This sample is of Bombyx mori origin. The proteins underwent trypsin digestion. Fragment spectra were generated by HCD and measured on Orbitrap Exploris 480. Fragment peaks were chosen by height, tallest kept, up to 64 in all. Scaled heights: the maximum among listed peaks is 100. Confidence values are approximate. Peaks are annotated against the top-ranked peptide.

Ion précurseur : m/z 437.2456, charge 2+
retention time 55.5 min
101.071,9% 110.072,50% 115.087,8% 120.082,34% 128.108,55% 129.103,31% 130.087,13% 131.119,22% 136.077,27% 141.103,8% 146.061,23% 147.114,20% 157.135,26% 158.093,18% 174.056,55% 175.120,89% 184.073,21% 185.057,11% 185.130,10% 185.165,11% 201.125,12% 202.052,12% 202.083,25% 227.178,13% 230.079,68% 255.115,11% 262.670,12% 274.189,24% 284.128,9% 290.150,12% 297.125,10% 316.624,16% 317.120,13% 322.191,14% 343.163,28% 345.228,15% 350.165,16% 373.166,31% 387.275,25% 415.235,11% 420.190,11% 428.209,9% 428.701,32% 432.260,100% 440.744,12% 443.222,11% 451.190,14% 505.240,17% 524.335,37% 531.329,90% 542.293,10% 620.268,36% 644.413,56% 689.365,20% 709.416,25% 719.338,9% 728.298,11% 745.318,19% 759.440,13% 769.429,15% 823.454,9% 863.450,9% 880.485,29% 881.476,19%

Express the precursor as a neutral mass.
872.477 Da, found by subtracting 1.00728 from the m/z and multiplying the difference by 2.

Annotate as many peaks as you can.
175.120 [y_1+] | 345.228 [y_3+] | 432.260 [y_4+] | 531.329 [y_5+] | 644.413 [y_6+] | 759.440 [y_7+] | 230.079 [b_2+] | 343.163 [b_3+] | 158.093 [y_1-NH3+] | 415.235 [y_4-NH3+] | 202.083 [a_2+]

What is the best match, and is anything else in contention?
NDLVSGLR - 0.99

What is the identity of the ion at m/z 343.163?
Peak at m/z 343.163, assigned b_3+: the first 3 residues (NDL), charge 1+.

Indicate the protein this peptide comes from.
UDP-galactose 4-epimerase (692916, Q2F5U7), residues 33 to 40.

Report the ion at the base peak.
The peak at m/z 432.260 comes from y_4+, that is, the last 4 residues (SGLR), charge 1+.